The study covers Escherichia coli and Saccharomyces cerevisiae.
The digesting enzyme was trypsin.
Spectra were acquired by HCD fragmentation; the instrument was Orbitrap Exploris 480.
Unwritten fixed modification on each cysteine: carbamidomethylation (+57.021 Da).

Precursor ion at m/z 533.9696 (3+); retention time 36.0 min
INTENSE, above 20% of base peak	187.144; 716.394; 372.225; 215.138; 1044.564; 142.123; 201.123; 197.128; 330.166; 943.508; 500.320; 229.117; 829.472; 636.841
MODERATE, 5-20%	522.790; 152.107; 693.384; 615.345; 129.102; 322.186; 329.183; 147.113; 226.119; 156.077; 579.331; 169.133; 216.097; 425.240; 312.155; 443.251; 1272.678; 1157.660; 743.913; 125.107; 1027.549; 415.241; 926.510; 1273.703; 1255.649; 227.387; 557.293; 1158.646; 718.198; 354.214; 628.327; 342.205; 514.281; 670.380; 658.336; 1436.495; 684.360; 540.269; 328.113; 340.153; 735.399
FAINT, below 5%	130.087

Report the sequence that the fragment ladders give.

Given a precursor m/z of 533.9696 and a charge of 3+, the neutral mass equals 1598.887 Da.

We read the y series from the C-terminus, starting from water plus a proton (19.018):
y1 147.113: +128.095 = K
y3 372.225: +225.112 = perhaps P + Q (order unknown)
y4 500.320: +128.095 = K
y5 615.345: +115.025 = D
y6 716.394: +101.049 = T
y7 829.472: +113.078 = L/I
y8 943.508: +114.036 = N
y9 1044.564: +101.056 = T
y10 1157.660: +113.096 = L/I
y11 1272.678: +115.018 = D
From: last y ion; to: whole peptide (MH+); difference: 327.22 = a gap that this step does not resolve

b series, reading in from the N-terminus, initial value a proton (1.007):
b2 215.138: +214.131 = perhaps L/I + T (order unknown)
b4 443.251: +228.113 = perhaps D + L/I, or E + V, or M + P (order unknown)

The complement of y 1272.678 lies 113.09 from b 215.138: L/I

These steps get as far as <214.131>LDLTNLTDK<225.112>K, leaving the gaps open. Each L may be isoleucine.

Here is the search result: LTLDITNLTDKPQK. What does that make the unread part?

Gap 214.131 -> LT (214.132)
Gap 225.112 -> PQ (225.111)
Calculated mass 1598.888 Da; observed 1598.887 Da.

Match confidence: confident
Ions assigned: 147.113 (y1) | 372.225 (y3) | 500.320 (y4) | 615.345 (y5) | 716.394 (y6) | 829.472 (y7) | 415.241 (y7^2+) | 943.508 (y8) | 1044.564 (y9) | 522.790 (y9^2+) | 1157.660 (y10) | 579.331 (y10^2+) | 1272.678 (y11) | 636.841 (y11^2+) | 693.384 (y12^2+) | 743.913 (y13^2+) | 215.138 (b2) | 443.251 (b4) | 129.102 (y1-18) | 130.087 (y1-17) | 354.214 (y3-18) | 926.510 (y8-17) | 1027.549 (y9-17) | 514.281 (y9-17^2+) | 1255.649 (y11-17) | 628.327 (y11-17^2+) | 735.399 (y13-17^2+) | 197.128 (b2-18) | 425.240 (b4-18) | 187.144 (a2) | 201.123 (int LD-28) | 216.097 (int TN) | 226.119 (int PQ) | 229.117 (int LD) | 312.155 (int TLD-18) | 329.183 (int ITN) | 330.166 (int TLD)